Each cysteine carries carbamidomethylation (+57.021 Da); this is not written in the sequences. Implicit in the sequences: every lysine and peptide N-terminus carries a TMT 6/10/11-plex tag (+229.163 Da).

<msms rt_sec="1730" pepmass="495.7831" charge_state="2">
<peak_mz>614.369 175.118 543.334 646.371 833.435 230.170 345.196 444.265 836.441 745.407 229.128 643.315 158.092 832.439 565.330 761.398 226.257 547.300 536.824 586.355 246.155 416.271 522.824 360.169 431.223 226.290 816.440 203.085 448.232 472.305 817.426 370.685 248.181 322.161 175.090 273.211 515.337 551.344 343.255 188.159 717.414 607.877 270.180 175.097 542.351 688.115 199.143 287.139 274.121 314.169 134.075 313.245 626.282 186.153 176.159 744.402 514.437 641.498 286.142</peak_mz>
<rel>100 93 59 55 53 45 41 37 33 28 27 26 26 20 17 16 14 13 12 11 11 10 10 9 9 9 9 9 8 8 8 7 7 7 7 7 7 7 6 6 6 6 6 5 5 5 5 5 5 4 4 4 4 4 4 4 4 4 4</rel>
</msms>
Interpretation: DVVAMAR 99%
Molecular formula: C39[13C]4H76N11[15N]O12S; Calculated monoisotopic mass: 989.5531 Da; Mass error: -1.5 ppm; Cleavages seen: 6 of 6; Neutral mass: 989.552 Da
Marked peaks: 175.12 -> y1, 246.16 -> y2, 448.23 -> y4, 547.30 -> y5, 646.37 -> y6, 345.20 -> b1, 444.27 -> b2, 543.33 -> b3, 614.37 -> b4, 745.41 -> b5, 816.44 -> b6, 158.09 -> y1-17, 229.13 -> y2-17, 360.17 -> y3-17, 416.27 -> a2, 515.34 -> a3, 717.41 -> a5, 175.09 -> AM-28 internal, 199.14 -> VV internal, 203.09 -> AM internal, 270.18 -> VVA internal, 274.12 -> AMA internal, 230.17 -> cleaved tag

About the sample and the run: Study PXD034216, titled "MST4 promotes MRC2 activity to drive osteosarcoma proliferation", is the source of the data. In terms of species, the sample is from Homo sapiens. Cell pellets lysed in SDT buffer, FASP trypsin digestion, TMT 6-plex labelling, high-pH reverse-phase fractionation, nanoLC C18 separation, Orbitrap data-dependent top10 HCD acquisition in positive mode. Experimental condition: strain: SaOS-2; material: osteosarcoma cells; tmt mix: MST4 overexpression and empty vector control, three replicates each. Protease used: trypsin. The peptide ions were fragmented by HCD; the mass spectrometer was Orbitrap Fusion.